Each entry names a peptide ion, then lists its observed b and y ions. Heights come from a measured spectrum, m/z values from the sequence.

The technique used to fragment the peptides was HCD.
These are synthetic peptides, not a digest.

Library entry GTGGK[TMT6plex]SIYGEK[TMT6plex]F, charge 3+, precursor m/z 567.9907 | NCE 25
1. 159.076[50] b2
2. 166.086[80] y1
3. 359.208[40] b6^2
4. 415.750[280] b7^2
5. 436.739[230] y5^2
6. 497.282[90] b8^2
7. 523.344[170] y2
8. 590.314[50] b10^2
9. 630.377[130] b5
10. 652.387[100] y3
11. 709.408[630] y4
12. 717.409[80] b6
13. 743.937[40] y9^2
14. 772.448[130] y10^2
15. 830.493[140] b7
16. 872.472[1000] y5
17. 985.556[30] y6

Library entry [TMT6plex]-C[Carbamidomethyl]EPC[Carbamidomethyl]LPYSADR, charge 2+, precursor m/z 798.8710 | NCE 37
1. 175.119[1000] y1
2. 290.146[60] y2
3. 361.183[50] y3
4. 390.201[580] b1
5. 448.215[90] y4
6. 519.243[710] b2
7. 611.278[30] y5
8. 616.296[50] b3
9. 708.331[300] y6
10. 776.327[410] b4
11. 821.415[60] y7
12. 889.411[320] b5
13. 981.446[30] y8
14. 986.464[10] b6
15. 1078.499[490] y9
16. 1149.527[30] b7
17. 1207.541[60] y10
18. 1422.623[60] b10

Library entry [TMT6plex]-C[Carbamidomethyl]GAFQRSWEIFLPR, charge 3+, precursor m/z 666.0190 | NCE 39
1. 175.119[444] y1
2. 272.172[389] y2
3. 385.256[167] y3
4. 390.201[167] b1
5. 447.222[111] b2
6. 475.247[222] b6^2
7. 518.259[444] b3
8. 518.763[56] b7^2
9. 532.324[278] y4
10. 611.803[56] b8^2
11. 645.408[444] y5
12. 665.328[167] b4
13. 676.324[1000] b9^2
14. 732.866[667] b10^2
15. 774.451[278] y6
16. 793.386[167] b5
17. 803.928[167] y13^2
18. 806.401[556] b11^2
19. 862.943[167] b12^2
20. 911.469[56] b13^2
21. 960.530[167] y7
22. 1047.562[167] y8

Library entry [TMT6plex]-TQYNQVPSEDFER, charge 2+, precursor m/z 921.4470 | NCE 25
1. 175.119[300] y1
2. 304.162[30] y2
3. 331.218[160] b1
4. 451.230[620] y3
5. 459.276[190] b2
6. 566.257[180] y4
7. 622.340[140] b3
8. 736.383[110] b4
9. 782.332[30] y6
10. 864.441[300] b5
11. 879.384[790] y7
12. 963.510[1000] b6
13. 978.453[130] y8
14. 1106.511[80] y9
15. 1220.554[160] y10
16. 1276.637[140] b9
17. 1383.618[140] y11
18. 1391.664[400] b10
19. 1511.676[120] y12
20. 1667.775[140] b12

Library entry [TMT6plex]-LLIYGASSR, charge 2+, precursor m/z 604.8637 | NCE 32
1. 175.119[300] y1
2. 262.151[30] y2
3. 343.254[590] b1
4. 349.183[20] y3
5. 420.220[20] y4
6. 456.338[520] b2
7. 477.242[140] y5
8. 569.422[600] b3
9. 640.305[430] y6
10. 732.486[280] b4
11. 753.389[500] y7
12. 789.507[390] b5
13. 860.544[370] b6
14. 866.473[1000] y8
15. 947.576[230] b7
16. 1034.608[150] b8